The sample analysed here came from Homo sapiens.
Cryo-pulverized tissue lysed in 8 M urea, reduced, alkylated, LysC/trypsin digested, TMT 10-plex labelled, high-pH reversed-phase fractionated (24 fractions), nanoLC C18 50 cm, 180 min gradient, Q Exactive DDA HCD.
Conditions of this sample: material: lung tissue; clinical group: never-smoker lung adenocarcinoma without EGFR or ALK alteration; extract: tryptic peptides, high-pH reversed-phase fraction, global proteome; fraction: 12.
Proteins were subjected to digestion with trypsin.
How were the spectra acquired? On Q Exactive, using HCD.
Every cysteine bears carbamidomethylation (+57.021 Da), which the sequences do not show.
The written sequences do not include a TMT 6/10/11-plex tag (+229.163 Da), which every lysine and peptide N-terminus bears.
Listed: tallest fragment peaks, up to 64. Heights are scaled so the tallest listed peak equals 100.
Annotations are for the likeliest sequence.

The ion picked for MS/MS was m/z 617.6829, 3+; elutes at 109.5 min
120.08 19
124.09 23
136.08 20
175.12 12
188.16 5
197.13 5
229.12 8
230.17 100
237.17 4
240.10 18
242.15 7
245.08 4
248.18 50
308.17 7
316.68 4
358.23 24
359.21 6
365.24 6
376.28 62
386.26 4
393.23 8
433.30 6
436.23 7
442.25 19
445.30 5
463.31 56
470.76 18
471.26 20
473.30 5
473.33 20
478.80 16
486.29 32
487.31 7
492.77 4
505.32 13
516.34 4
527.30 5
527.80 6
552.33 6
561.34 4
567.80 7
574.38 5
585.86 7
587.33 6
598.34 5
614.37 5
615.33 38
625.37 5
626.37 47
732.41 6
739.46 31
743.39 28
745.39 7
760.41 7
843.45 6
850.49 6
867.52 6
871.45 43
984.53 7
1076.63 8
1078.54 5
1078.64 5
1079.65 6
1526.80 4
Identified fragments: y(1) (376.28) | y(2) (463.31) | y(3) (626.37) | y(4) (739.46) | y(5) (867.52) | b(1) (358.23) | b(2) (486.29) | b(3) (615.33) | b(4) (743.39) | b(5) (871.45) | b(6) (984.53) | y(2)-H2O (445.30) | y(5)-NH3 (850.49) | a(3) (587.33) | int. QL (242.15) | immonium Y (136.08) | tag ion (230.17)
First choice: QQEQQLQLYSK [firm]
Modifications: only the fixed ones
Chemical formula: C76[13C]8H137N19[15N]2O25
Monoisotopic mass: 1850.0304 Da
Precursor error: -1.9 ppm
Explained intensity: 54%
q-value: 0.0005
Protein's organism: Homo sapiens
Observed mass: 1850.027 Da
Residues the ladder does not order: none